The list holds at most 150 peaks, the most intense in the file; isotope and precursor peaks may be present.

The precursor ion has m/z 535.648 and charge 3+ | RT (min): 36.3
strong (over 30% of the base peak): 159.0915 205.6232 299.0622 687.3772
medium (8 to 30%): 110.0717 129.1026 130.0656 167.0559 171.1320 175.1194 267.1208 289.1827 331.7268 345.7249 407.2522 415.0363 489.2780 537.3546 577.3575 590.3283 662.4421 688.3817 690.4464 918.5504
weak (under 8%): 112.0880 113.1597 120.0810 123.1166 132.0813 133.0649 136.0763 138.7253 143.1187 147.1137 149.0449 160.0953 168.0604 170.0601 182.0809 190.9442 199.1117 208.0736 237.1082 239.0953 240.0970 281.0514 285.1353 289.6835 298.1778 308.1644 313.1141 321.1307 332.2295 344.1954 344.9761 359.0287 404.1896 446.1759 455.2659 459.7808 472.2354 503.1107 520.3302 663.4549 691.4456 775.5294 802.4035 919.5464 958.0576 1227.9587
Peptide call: RLHLGIIDPTGSLGR (secure)
Modifications: none; Calculated monoisotopic mass: 1603.9158 Da; Matched intensity: 35%; Protein: Beta-ribofuranosylaminobenzene 5'-phosphate synthase (PFDSM3638_04525, A0A5C0XPE6); Position in protein: 8-22; Residues whose order the peaks leave open: R1-H3, G11-G14
Fragment annotation:
y7+ 687.3772
b5+ 577.3575
b5++ 289.1827
y7+ 13C 688.3817
b6+ 690.4464
y5+ 489.2780
y6+ 590.3283
imm. H 110.0717
b3+ 407.2522
y1+ 175.1194
b8+ 918.5504
b6++ 345.7249
y7++ 344.1954
b5++ 13C 289.6835
b4+ 520.3302
b8++ 459.7808
y8+ 802.4035
b8+ 13C 919.5464
b6+ 13C 691.4456
imm. R-NH3 112.0880

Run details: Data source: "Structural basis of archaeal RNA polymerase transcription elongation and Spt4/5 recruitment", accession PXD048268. This one is from Pyrococcus furiosus. His-tag pulldown on MagneHis beads from lysed cells, acetone precipitation, SDS-PAGE with 23 gel slices, in-gel trypsin digestion, C18 nanoLC, Q Exactive HF DDA Top30; Mascot-merged results per lane. Sample conditions: strain: HisOnly; material: His-tag affinity eluate from cell lysate; genotype: plasmid expressing 6xHis-tag only; treatment: pulldown bait: His-tag only (control); time: 12 hours growth; medium: half-strength SME with yeast extract, peptone, pyruvate; setting: 95 °C, anaerobic. Proteins were cut into peptides with trypsin. The mass spectrometer was Q Exactive HF.